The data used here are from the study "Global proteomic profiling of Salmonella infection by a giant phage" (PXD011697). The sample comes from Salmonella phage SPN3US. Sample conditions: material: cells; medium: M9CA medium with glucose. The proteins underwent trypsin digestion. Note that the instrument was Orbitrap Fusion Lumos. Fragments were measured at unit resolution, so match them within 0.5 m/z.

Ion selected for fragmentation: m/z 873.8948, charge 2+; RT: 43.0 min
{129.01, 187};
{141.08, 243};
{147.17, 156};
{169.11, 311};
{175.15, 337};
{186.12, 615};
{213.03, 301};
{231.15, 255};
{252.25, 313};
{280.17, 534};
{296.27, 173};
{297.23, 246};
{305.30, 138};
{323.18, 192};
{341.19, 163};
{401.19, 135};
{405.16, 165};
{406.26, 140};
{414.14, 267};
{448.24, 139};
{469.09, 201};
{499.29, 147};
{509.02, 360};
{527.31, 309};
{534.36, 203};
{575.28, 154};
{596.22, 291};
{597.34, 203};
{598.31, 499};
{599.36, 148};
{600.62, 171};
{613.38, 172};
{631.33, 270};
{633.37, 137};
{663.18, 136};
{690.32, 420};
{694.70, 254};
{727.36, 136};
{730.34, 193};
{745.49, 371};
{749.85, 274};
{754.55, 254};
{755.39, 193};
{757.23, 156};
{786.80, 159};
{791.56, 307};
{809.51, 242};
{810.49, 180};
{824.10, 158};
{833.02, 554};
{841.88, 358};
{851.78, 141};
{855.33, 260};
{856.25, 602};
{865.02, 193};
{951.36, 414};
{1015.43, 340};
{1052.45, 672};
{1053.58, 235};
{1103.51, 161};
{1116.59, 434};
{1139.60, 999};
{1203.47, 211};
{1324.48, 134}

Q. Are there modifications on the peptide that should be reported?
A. Yes. Modification list: carbamidomethylation on K4, carbamidomethylation on C7 and oxidation on M12.

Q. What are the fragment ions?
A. 175.15 y1 +R | 598.31 y4 +EM[Oxidation]F | 855.33 y7 +TGV | 1015.43 y8 +C[Carbamidomethyl] | 1116.59 y9 +T | 1203.47 y10 +S | 809.51 y13²⁺ +TQK[Carbamidomethyl] | 231.15 b2 +ET | 631.33 b5 +QK[Carbamidomethyl]S | 575.28 b10²⁺ | 213.03 b2-H2O | 341.19 b3-H2O | 527.31 b4-NH3 | 613.38 b5-H2O | 865.02 precursor-H2O²⁺ | 599.36 y4 isotope

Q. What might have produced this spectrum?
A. ETQK[Carbamidomethyl]STC[Carbamidomethyl]TGVEM[Oxidation]FR [highly likely, 90%]

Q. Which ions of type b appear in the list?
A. b2, b5 and b10.